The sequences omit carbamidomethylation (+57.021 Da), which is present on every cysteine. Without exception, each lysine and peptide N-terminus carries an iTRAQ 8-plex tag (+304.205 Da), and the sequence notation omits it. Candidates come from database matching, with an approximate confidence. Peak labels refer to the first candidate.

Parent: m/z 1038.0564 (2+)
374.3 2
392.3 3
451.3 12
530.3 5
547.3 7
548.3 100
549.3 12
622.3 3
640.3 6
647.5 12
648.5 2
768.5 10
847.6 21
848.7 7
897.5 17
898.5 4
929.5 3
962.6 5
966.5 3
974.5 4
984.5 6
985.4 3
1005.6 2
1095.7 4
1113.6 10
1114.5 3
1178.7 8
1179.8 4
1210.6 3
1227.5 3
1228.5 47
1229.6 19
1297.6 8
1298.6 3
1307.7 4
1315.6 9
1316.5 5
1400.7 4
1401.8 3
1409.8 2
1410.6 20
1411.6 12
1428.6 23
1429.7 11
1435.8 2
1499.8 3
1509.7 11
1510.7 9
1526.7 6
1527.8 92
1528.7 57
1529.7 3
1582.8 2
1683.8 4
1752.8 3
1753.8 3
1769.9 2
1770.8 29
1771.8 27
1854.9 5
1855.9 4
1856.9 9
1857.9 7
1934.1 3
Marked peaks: 451.3 (y1+ +K); 548.3 (y2+ +P); 647.5 (y3+ +V); 847.6 (y5+ +SI); 962.6 (y6+ +D); 1178.7 (y8+ +SE); 1307.7 (y9+ +E); 1435.8 (y10+ +Q); 1582.8 (y11+ +F); 1683.8 (y12+ +T); 392.3 (b1+ +S); 640.3 (b3+ +TF); 768.5 (b4+ +Q); 897.5 (b5+ +E); 984.5 (b6+ +S); 1113.6 (b7+ +E); 1228.5 (b8+ +D); 1315.6 (b9+ +S); 1428.6 (b10+ +I); 1527.8 (b11+ +V); 530.3 (y2-H2O+); 622.3 (b3-H2O+); 966.5 (b6-H2O+); 1210.6 (b8-H2O+); 1297.6 (b9-H2O+); 1410.6 (b10-H2O+); 1509.7 (b11-H2O+); 1400.7 (a10+); 1499.8 (a11+); 549.3 (y2+ M+1); 648.5 (y3+ M+1); 848.7 (y5+ M+1); 898.5 (b5+ M+1); 985.4 (b6+ M+1); 1114.5 (b7+ M+1); 1179.8 (y8+ M+1); 1229.6 (b8+ M+1); 1316.5 (b9+ M+1); 1429.7 (b10+ M+1); 1528.7 (b11+ M+1)
First choice: STFQESEDSIVPK - 99%
Monoisotopic mass: 2074.1044 Da
Error: -3.0 ppm
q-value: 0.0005
Measured neutral mass: 2074.098 Da
Stretches of unproven order: none

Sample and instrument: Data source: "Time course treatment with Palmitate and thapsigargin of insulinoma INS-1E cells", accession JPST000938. The sample material stems from Rattus rattus. The sample: material: INS-1E insulinoma cells; strain: INS-1E. Enzyme used for proteolysis: trypsin. MS instrument: LTQ Orbitrap Velos | fragmentation: CID. Fragment masses are of low resolution, good to about 0.5 m/z.